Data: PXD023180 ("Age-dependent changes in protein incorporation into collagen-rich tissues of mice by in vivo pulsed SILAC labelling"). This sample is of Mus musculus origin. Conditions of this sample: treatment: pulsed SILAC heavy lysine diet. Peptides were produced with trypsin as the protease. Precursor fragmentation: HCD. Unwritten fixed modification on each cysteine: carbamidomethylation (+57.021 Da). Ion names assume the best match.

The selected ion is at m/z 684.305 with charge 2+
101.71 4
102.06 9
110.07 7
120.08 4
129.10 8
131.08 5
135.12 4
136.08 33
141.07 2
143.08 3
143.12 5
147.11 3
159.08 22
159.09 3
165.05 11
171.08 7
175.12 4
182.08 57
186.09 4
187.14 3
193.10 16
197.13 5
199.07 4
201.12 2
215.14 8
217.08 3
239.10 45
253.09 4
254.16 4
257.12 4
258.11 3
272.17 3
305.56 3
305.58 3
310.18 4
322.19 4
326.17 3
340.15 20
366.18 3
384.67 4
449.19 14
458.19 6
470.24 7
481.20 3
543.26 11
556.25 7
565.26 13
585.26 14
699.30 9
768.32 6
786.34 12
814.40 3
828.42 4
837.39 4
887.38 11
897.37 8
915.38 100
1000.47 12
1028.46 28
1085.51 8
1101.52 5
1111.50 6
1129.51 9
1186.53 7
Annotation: 182.08 is y1, 239.10 is y2, 340.15 is y3, 254.16 is b2, 470.24 is b4, 585.26 is b5, 699.30 is b7, 786.34 is b8, 915.38 is b9, 458.19 is b9^2+, 1028.46 is b10, 1129.51 is b11, 565.26 is b11^2+, 1186.53 is b12, 768.32 is b8-H2O, 384.67 is b8-H2O^2+, 897.37 is b9-H2O, 449.19 is b9-H2O^2+, 1111.50 is b11-H2O, 556.25 is b11-H2O^2+, 887.38 is a9, 1000.47 is a10, 1101.52 is a11, 131.08 is int TG-CO, 141.07 is int TG-H2O, 159.08 is int TG, 187.14 is int IT-CO, 197.13 is int IT-H2O, 199.07 is int TD-H2O, 215.14 is int IT, 217.08 is int TD, 102.06 is imm E, 136.08 is imm Y
Best match: RPTDDGGSEITGY, probability 0.99
PTMs: none | Molecular formula: C56H86N16O24 | Intensity explained: 77% | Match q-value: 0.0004 | Protein match: Titin (Ttn, A2ASS6) | Position in protein: 22383-22395 | Neutral mass: 1366.595 Da | Termini: one end was not made by the enzyme | Order not fixed by the main ion series: R1-P2, T3-D4